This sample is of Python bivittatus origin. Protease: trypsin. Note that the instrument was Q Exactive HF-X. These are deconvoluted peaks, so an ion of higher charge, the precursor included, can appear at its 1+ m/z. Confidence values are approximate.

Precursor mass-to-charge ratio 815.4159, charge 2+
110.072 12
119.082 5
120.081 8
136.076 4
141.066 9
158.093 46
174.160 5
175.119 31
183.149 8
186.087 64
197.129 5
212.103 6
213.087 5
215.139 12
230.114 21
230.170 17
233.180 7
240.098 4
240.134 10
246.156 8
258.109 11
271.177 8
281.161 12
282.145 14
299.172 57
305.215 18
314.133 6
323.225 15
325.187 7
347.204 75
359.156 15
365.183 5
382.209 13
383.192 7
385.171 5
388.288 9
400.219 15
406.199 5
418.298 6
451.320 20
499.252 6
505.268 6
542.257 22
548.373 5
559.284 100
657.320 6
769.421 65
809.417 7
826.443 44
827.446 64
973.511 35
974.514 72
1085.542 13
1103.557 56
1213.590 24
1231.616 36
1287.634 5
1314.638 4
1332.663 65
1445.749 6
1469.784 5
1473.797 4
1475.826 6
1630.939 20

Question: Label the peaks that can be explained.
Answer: y1 +R = 175.119, y2 +A = 246.156, y3 +T = 347.204, y5 +PD = 559.284, y7 +PI = 769.421, y8 +G = 826.443, y9 +F = 973.511, b2 +NA = 186.087, b3 +L = 299.172, b4 +T = 400.219, b6 +QE = 657.320, y5-NH3 = 542.257, y8-NH3 = 809.417, y11-NH3 = 1213.590, y12-NH3 = 1314.638, b3-H2O = 281.161, b3-NH3 = 282.145, b4-H2O = 382.209, b4-NH3 = 383.192, a2 = 158.093, a3 = 271.177, int LT-H2O = 197.129, int TQ-H2O = 212.103, int PD = 213.087, int LT = 215.139, int TQ = 230.114, int QE-H2O = 240.098, int QE = 258.109, int PDT = 314.133, int TQE = 359.156, int PDTA = 385.171, imm(F) = 120.081

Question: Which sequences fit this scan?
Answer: NALTQEFGPIPDTAR
Reliability: very strong